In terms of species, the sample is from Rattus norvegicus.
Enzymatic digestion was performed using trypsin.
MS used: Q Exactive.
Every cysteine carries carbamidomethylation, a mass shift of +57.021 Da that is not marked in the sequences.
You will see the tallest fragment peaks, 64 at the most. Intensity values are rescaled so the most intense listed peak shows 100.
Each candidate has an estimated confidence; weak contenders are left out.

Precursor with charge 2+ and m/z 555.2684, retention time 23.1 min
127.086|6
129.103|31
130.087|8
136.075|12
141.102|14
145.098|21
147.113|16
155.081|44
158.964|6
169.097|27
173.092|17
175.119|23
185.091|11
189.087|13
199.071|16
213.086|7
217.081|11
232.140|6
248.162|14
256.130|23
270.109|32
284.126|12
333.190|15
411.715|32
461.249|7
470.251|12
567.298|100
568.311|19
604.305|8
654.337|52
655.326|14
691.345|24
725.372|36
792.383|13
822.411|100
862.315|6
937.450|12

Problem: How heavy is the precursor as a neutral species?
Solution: 1108.522 Da, which is the difference m/z − 1.00728 multiplied by 2.

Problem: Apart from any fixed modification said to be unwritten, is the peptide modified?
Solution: No, none.

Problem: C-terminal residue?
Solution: That is arginine (R).

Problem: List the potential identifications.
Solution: ATDPASPHTGR
Certainty: very high

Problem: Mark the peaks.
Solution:
ion	m/z
int(PA-CO)	141.102
a2	145.098
b2-H2O	155.081
int(PA)	169.097
b2	173.092
y1	175.119
int(SP)	185.091
int(TD-CO)	189.087
int(TD-H2O)	199.071
int(DP)	213.086
int(TD)	217.081
y2	232.140
int(PAS)	256.130
b3-H2O	270.109
int(DPA)	284.126
y3	333.190
y8++	411.715
y4	470.251
y5	567.298
y6	654.337
y7	725.372
y8	822.411
y9	937.450

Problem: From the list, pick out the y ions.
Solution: y1, y2, y3, y4, y5, y6, y7, y8 and y9.

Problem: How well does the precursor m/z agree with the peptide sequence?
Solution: We calculate m/z 555.2703, so the error is -3.5 ppm.

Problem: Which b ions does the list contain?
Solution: b2.

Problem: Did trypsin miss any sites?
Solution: Zero.